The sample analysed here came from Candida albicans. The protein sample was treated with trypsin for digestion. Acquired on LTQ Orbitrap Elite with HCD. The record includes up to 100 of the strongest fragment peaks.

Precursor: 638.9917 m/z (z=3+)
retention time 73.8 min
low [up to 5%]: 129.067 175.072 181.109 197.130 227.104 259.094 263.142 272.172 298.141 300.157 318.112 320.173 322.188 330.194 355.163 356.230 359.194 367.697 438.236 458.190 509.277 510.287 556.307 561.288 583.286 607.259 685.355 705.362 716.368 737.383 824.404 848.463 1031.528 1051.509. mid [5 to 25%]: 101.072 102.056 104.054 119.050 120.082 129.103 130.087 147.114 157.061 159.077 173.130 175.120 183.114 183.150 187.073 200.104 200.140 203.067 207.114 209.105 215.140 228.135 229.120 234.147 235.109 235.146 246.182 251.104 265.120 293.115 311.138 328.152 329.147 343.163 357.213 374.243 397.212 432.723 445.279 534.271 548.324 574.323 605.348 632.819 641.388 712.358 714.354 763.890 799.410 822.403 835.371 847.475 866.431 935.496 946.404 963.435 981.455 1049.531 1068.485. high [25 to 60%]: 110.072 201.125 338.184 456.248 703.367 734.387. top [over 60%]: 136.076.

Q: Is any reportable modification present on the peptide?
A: The answer is no.

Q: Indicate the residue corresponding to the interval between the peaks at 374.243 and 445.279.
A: The peaks are 71.036 apart, matching alanine (A) with residue mass 71.037.

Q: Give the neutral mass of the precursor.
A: 1913.953 Da, the result of (m/z minus 1.00728) times 3.

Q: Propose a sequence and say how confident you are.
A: TVHPIGEISDYEEAQVK
ID confidence: 0.99

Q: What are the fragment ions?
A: 101.072 Q immonium, 102.056 E immonium, 110.072 H immonium, 129.103 y1-H2O, 130.087 y1-NH3, 136.076 Y immonium, 147.114 y1, 159.077 internal GE-CO, 173.130 a2, 175.072 internal SD-CO, 183.114 b2-H2O, 187.073 internal GE, 200.104 internal AQ, 200.140 internal QV-CO, 201.125 b2, 203.067 internal SD, 228.135 internal QV, 246.182 y2, 259.094 internal EE, 265.120 internal YE-CO, 293.115 internal YE, 300.157 internal IGE, 311.138 internal EAQ-H2O, 320.173 b3-H2O, 329.147 internal EAQ, 338.184 b3, 356.230 y3-H2O, 357.213 y3-NH3, 367.697 b7++, 374.243 y3, 397.212 internal PIGE, 445.279 y4, 458.190 internal EEAQ, 548.324 b5, 556.307 y5-H2O, 574.323 y5, 605.348 b6, 685.355 y6-H2O, 703.367 y6, 734.387 b7, 847.475 b8, 866.431 y7, 981.455 y8, 1031.528 b10-H2O, 1049.531 b10, 1068.485 y9